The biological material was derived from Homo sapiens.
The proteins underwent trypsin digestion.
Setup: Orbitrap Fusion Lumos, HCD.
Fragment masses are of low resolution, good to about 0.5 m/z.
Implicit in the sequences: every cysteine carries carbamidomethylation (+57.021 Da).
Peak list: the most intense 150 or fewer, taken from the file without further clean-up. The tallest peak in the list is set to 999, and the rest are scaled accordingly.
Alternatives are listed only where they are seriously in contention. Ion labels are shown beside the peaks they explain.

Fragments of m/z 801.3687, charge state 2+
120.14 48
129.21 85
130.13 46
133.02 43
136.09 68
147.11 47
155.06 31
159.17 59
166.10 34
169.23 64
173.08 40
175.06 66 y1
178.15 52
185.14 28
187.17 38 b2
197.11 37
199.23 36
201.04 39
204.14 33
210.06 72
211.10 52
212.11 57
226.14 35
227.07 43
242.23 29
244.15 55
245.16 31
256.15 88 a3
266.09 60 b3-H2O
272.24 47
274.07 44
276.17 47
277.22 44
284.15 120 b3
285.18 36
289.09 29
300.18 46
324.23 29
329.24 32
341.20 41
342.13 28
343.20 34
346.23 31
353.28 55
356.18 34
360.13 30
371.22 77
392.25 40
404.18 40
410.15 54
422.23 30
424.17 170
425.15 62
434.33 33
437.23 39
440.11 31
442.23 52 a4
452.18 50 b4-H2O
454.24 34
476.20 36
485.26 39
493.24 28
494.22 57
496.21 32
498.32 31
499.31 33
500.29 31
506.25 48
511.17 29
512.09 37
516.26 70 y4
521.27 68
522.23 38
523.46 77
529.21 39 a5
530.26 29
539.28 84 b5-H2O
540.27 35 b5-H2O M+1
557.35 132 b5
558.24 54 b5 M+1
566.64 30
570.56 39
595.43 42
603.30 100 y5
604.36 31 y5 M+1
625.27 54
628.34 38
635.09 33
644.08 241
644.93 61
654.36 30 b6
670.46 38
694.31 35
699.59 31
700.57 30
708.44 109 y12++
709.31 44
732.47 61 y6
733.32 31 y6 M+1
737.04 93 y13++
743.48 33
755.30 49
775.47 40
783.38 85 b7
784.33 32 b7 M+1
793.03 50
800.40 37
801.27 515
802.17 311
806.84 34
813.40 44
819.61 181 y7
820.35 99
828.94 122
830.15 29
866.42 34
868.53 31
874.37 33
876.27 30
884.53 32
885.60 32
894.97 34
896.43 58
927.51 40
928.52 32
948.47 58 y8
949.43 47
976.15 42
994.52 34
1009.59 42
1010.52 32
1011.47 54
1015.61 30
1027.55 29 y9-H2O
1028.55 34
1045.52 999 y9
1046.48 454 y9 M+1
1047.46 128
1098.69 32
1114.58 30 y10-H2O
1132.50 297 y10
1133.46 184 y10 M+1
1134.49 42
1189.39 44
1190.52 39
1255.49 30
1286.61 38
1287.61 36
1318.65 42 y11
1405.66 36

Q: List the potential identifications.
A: EGPWSPESESPMLR - 99%

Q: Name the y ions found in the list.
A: y1, y4, y5, y6, y7, y8, y9, y10, y11, y12 and y13.